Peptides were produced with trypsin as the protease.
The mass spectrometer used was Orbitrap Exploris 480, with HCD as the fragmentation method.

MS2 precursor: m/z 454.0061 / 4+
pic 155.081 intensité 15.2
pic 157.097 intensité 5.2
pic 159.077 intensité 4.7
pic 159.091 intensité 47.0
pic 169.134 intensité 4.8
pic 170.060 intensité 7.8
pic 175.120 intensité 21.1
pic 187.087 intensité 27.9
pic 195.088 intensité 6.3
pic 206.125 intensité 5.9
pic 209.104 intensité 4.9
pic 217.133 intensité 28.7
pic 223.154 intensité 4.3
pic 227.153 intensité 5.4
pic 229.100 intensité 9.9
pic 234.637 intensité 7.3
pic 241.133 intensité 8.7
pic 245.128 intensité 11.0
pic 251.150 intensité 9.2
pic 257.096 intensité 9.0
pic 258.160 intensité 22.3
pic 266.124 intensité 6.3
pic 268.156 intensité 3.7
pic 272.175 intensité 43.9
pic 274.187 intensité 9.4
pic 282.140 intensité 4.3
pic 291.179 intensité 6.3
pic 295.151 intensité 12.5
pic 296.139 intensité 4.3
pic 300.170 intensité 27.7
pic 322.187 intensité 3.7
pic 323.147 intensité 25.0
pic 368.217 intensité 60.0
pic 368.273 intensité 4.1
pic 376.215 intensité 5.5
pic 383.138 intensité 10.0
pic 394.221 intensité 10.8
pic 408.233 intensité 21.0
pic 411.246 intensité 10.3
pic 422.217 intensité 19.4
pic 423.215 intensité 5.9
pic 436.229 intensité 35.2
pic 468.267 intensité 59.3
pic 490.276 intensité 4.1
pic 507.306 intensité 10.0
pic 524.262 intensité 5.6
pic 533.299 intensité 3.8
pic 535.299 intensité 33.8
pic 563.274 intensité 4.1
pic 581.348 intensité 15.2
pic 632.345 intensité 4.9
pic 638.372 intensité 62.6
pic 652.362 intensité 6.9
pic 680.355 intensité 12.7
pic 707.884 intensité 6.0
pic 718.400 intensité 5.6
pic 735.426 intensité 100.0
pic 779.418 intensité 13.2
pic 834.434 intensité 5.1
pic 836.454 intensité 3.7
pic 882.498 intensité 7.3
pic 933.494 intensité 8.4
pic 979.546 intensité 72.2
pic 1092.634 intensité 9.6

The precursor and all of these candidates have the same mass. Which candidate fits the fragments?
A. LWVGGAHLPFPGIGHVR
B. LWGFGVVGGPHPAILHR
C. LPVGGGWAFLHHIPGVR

Final answer: A, LWVGGAHLPFPGIGHVR. The b and y ions that match come to 17 for A, 2 for B and 3 for C.

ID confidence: near certain, 99%
Matched peaks:
ion	m/z
internal PG	155.081
internal VG	157.097
imm(W)	159.091
y1	175.120
internal GH	195.088
y3(2+)	206.125
internal AH	209.104
internal PF-CO	217.133
internal HL-CO	223.154
y4(2+)	234.637
internal PF	245.128
internal HL	251.150
internal GAH	266.124
a2	272.175
y2	274.187
y5(2+)	291.179
b2	300.170
internal AHL	322.187
internal GGAH	323.147
y7(2+)	368.217
y3-NH3	394.221
y3	411.246
y4	468.267
y9(2+)	490.276
y5	581.348
y6	638.372
y14(2+)	707.884
y7-NH3	718.400
y7	735.426
y8	882.498
y9	979.546
y10	1092.634